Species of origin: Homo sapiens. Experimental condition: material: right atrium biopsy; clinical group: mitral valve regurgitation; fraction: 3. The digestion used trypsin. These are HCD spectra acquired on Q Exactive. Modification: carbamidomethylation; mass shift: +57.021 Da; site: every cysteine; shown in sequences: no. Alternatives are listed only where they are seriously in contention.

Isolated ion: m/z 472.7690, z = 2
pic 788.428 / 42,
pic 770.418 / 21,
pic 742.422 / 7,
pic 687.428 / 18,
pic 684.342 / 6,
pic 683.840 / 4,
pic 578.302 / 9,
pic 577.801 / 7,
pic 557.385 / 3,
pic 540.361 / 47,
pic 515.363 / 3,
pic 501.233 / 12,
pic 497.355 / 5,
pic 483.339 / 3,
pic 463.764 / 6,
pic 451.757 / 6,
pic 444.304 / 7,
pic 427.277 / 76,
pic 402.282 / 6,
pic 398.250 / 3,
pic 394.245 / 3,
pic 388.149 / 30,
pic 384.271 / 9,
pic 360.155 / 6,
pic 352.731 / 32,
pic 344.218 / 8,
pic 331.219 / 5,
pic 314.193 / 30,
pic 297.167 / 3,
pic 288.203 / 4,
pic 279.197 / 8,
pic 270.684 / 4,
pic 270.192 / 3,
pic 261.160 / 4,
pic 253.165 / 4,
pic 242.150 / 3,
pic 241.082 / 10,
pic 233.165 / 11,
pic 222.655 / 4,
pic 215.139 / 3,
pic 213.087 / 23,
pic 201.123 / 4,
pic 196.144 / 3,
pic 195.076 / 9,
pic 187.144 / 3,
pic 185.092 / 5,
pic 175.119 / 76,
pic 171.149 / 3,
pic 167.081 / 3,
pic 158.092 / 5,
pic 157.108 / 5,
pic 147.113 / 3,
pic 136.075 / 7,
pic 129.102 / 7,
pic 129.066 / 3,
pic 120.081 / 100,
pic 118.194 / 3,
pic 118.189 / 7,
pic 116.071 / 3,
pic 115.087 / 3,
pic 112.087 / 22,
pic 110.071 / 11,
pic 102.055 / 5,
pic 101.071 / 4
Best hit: [-17.0265]-QEFLLRR
Posterior probability: 0.99
Modifications: cyclisation to pyroglutamate on the N-terminus
Formula: C43H69N13O11
Calculated mass: 943.5240 Da
Matched intensity: 74%
Protein match: Neutral alpha-glucosidase AB (GANAB, Q14697)
Taxon: Homo sapiens
Residues the ladder does not order: Q1-E2
Annotation:
120.081 imm(F)
427.277 y3-NH3
175.119 y1
540.361 y4-NH3
352.731 y5++
388.149 b3
314.193 y2-NH3
213.087 a2
112.087 imm(R-NH3)
770.418 b6
687.428 y5-NH3
501.233 b4
233.165 internal-FL-CO
241.082 b2
344.218 y5-NH3++
279.197 y4++
444.304 y3
742.422 a6
360.155 a3
463.764 p-H2O++
158.092 y1-NH3
157.108 y1-H2O
331.219 y2
102.055 imm(E)
101.071 imm(Q)
270.684 y4-NH3++
261.160 internal-FL
557.385 y4
270.192 internal-LR